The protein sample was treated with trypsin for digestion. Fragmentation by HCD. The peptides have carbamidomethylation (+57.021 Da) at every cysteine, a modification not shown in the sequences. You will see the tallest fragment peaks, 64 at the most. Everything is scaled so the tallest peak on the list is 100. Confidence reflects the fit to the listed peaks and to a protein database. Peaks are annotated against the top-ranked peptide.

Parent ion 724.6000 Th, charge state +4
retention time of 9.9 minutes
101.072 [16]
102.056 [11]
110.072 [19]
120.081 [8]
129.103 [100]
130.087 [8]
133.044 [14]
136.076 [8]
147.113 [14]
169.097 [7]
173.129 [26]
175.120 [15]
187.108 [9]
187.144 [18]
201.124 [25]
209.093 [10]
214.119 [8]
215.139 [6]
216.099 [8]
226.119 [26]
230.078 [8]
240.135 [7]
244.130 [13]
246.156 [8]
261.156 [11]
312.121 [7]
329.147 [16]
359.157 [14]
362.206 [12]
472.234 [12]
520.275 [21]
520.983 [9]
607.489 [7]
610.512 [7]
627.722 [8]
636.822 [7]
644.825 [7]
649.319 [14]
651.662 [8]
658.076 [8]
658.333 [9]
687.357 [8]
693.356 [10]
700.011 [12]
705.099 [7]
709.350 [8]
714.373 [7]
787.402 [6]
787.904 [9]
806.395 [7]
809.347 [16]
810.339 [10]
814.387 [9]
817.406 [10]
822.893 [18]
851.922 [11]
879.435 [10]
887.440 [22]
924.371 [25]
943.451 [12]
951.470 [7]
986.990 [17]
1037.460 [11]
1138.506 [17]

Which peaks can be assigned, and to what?
101.072: imm. Q, 102.056: imm. E, 129.103: y1-H2O, 130.087: y1-NH3, 133.044: imm. C(cam), 147.113: y1, 226.119: b2-H2O, 244.130: b2, 261.156: y2, 359.157: b3, 362.206: y3, 472.234: b4, 520.275: y5, 644.825: b11^2+, 649.319: y6, 687.357: b6, 809.347: y7, 814.387: b14-NH3^2+, 822.893: b14^2+, 879.435: b15^2+, 924.371: y8, 1037.460: y9, 1138.506: y10

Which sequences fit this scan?
DKDISKEKDTQNQNITLDCEGTTNK, 0.99

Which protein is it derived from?
Inactive histone-lysine N-methyltransferase 2E (KMT2E, Q8IZD2), residues 495 to 519.

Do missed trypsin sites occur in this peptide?
Missed cleavages: 3; C-terminal to K2, K6 and K8.

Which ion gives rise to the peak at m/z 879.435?
m/z 879.435 is b15^2+: the first 15 residues (DKDISKEKDTQNQNI), charge 2+.